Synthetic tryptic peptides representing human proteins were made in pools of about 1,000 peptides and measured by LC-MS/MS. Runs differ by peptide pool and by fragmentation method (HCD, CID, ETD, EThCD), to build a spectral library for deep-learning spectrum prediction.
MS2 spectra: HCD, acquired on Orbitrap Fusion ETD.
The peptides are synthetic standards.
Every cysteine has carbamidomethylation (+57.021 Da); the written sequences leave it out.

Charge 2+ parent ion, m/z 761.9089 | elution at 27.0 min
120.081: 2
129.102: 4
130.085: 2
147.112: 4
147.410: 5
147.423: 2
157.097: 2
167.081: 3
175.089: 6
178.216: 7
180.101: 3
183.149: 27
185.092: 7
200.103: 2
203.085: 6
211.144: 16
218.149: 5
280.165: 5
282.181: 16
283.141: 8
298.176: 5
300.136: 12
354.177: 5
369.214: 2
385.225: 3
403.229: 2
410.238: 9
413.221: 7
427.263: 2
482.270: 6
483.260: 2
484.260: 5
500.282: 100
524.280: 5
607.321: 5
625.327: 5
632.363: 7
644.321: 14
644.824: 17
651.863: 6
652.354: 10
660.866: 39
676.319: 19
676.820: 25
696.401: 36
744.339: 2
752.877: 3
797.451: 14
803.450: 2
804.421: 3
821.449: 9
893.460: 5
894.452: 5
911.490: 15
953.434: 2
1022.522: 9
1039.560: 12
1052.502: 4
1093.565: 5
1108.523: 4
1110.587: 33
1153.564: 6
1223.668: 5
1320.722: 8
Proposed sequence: MAPIAQNTPVPGQAK
Estimated confidence: 99%
Modified residues: none
Elemental formula: C66H111N19O20S
Calculated monoisotopic mass: 1521.7973 Da
Precursor error: +3.9 ppm
Intensity explained: 72%
Neutral mass: 1521.803 Da
Specificity: one end was not made by the enzyme
Peak labels: 129.102 -> y1-18, 130.085 -> y1-17, 147.112 -> y1, 175.089 -> a2, 183.149 -> internal PI-28, 200.103 -> internal AQ, 203.085 -> b2, 211.144 -> internal PI, 218.149 -> y2, 280.165 -> internal TPV-18, 282.181 -> internal API, 283.141 -> internal PGQ, 298.176 -> internal TPV, 300.136 -> b3, 354.177 -> internal PGQA, 385.225 -> a4, 403.229 -> y4, 410.238 -> internal PIAQ, 413.221 -> b4, 483.260 -> y5-17, 484.260 -> b5, 500.282 -> y5, 524.280 -> internal PIAQN, 625.327 -> internal PIAQNT, 651.863 -> y13-18^2, 652.354 -> y13-17^2, 660.866 -> y13^2, 696.401 -> y7, 797.451 -> y8, 911.490 -> y9, 1022.522 -> y10-17, 1039.560 -> y10, 1093.565 -> y11-17, 1110.587 -> y11, 1223.668 -> y12, 1320.722 -> y13